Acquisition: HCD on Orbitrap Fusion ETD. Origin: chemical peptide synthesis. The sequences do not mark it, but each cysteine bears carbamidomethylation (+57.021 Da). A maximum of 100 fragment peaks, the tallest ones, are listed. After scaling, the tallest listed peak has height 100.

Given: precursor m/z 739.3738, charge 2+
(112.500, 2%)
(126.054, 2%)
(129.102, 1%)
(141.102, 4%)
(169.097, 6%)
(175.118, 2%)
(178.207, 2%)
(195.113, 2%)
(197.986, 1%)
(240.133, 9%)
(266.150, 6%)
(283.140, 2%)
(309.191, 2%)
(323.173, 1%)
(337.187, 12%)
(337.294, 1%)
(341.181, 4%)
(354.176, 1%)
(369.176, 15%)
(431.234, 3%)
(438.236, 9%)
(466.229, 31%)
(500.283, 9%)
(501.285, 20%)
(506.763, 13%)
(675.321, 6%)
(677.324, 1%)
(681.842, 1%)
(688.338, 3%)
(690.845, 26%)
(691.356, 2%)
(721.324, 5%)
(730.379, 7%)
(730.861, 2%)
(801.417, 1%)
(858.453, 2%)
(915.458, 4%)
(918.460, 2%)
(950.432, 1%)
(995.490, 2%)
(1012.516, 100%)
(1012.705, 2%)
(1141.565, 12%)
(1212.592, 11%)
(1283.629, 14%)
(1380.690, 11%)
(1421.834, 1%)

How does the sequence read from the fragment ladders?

The neutral mass calculated from the precursor m/z 739.3738 and charge 2+ is 1476.733 Da.

y-ion ladder, read starting at the C-terminus, from H2O plus a proton (19.018):
y1 175.118: +156.100 = R
y(n) 431.234: +256.116 = tentatively Q + Q
y(n) 688.338: +257.104 = a gap (could be A + W, or E + Q, in either order)
y(n) 801.417: +113.079 = L/I
y(n) 858.453: +57.036 = G
y(n) 915.458: +57.005 = G
y(n) 1012.516: +97.058 = P
y(n) 1141.565: +129.049 = E
y(n) 1212.592: +71.027 = A
y(n) 1283.629: +71.037 = A
y(n) 1380.690: +97.061 = P
Step from the final y ion to the whole peptide (MH+): 97.05 = P

In the b series, reading runs from the N-terminus and begins at a proton (1.007):
b2 195.113: +194.106 = tentatively P + P
b3 266.150: +71.037 = A
b4 337.187: +71.037 = A
b5 466.229: +129.042 = E
b(n) 677.324: +211.095 = a gap (could be N + P, in either order)
b(n) 918.460: +241.136 = a gap (could be L/I + Q, in either order)

b 918.460 plus y 688.338 differs from the neutral mass plus two protons by 128.05 = Q
b 918.460 plus y 431.234 differs from the neutral mass plus two protons by 129.05 = E

Partial sequence: PPAAEPGGLQE(256.116 Da)R. L stands for leucine or isoleucine, which have the same mass.

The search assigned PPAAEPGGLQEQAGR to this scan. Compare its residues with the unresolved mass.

QAG weighs 256.117, for the gap of 256.116.
Calculated mass 1476.732 Da; observed 1476.733 Da.

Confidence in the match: 0.99
Explained peaks:
y10 1012.516
b5 466.229
y14 2+ 690.845
int(PAAE) 369.176
y13 1283.629
y10 2+ 506.763
b4 337.187
y11 1141.565
y12 1212.592
y14 1380.690
int(PAA) 240.133
a5 438.236
precursor-H2O 2+ 730.379
b3 266.150
int(PA) 169.097
y9 915.458
int(PA-CO) 141.102
y6 688.338
y4 431.234
y8 858.453
b2 195.113
a4 309.191
precursor-NH3 2+ 730.861
y14 2+ isotope 691.356
y1 175.118
y10-NH3 995.490
b10 918.460
b8 677.324
y7 801.417
y14-H2O 2+ 681.842